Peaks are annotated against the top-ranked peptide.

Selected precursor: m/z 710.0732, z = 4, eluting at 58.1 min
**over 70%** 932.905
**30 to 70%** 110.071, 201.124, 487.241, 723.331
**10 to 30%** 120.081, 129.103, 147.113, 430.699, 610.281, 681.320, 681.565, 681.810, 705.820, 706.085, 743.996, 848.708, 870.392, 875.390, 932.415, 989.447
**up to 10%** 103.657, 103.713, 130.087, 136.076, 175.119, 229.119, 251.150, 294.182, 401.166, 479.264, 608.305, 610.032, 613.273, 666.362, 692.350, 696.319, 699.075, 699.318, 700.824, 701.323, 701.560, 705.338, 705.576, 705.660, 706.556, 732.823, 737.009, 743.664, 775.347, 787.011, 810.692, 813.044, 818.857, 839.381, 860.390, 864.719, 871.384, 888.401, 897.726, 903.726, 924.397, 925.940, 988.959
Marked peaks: 147.11 is y1 +K, 294.18 is y2 +F, 479.26 is y4 +AN, 608.31 is y5 +E, 723.33 is y6 +D, 860.39 is y7 +H, 430.70 is y7^2, 487.24 is y8^2 +L, 613.27 is y15^3, 737.01 is y18^3 +RTN, 775.35 is y19^3 +N[Deamidated], 813.04 is y20^3 +I, 870.39 is y22^3 +GD, 681.32 is y23^4 +I, 229.12 is b2 +DI, 401.17 is b4 +GD, 700.82 is b12^2, 875.39 is b15^2 +EGY, 932.91 is b16^2 +D, 989.45 is b17^2 +L, 705.66 is b18^3 +H, 744.00 is b19^3 +D, 787.01 is b20^3 +E, 810.69 is b21^3 +A, 848.71 is b22^3 +N, 897.73 is b23^3 +F, 129.10 is y1-H2O, 130.09 is y1-NH3, 924.40 is b16-NH3^2, 201.12 is a2, 705.58 is precursor-H2O^4, 705.82 is precursor-NH3^4, 251.15 is internal LH, 110.07 is H immonium, 120.08 is F immonium, 136.08 is Y immonium, 681.57 is y23^4+i, 681.81 is y23^4+2i, 701.32 is b12^2+i
What it could be:
1) DIGDIN[Deamidated]RTNERDEGYDLHDEANFK (0.55)
2) DIGDINRTN[Deamidated]ERDEGYDLHDEANFK (0.40)
Precursor neutral mass: 2836.264 Da

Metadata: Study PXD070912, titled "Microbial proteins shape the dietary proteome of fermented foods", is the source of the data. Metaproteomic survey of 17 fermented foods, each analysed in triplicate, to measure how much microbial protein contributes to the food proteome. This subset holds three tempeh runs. Sample details: material: tempeh; extract: SDS lysate, S-Trap tryptic peptides. The digestion used trypsin. The measurements used Orbitrap Exploris 480 as the mass spectrometer and HCD for fragmentation.